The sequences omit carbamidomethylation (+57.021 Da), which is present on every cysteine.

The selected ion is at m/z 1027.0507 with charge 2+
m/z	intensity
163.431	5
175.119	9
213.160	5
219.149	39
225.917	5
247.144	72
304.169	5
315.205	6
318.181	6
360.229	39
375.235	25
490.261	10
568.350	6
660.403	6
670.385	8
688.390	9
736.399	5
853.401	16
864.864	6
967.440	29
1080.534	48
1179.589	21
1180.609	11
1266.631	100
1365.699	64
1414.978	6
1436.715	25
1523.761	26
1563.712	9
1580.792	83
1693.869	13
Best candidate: FVLLGSAVSVLNSFEDLSR [0.99]
Modified residues: none; Formula: C93H149N23O29; Calculated mass: 2052.0892 Da; Matched intensity: 90%; Protein: NAD-dependent epimerase/dehydratase domain-containing protein (ASPBRDRAFT_666527, A0A1L9U3A9)
Annotated peaks: y1 at 175.119, VL internal at 213.160, a2 at 219.149, b2 at 247.144, b3 at 360.229, y3 at 375.235, y4 at 490.261, a7 at 660.403, b7-H2O at 670.385, b7 at 688.390, y7 at 853.401, y8 at 967.440, y9 at 1080.534, y10 at 1179.589, y11 at 1266.631, y12 at 1365.699, y13 at 1436.715, y14 at 1523.761, y15 at 1580.792, y16 at 1693.869

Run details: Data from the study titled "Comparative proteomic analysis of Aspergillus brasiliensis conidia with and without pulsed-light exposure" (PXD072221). The biological material was derived from Aspergillus brasiliensis CBS 101740. Conditions of this sample: strain: CBS 101740; material: conidia; treatment: pulsed light; dose: 1.24 J/cm2. Protease: trypsin. Instrument | Q Exactive HF.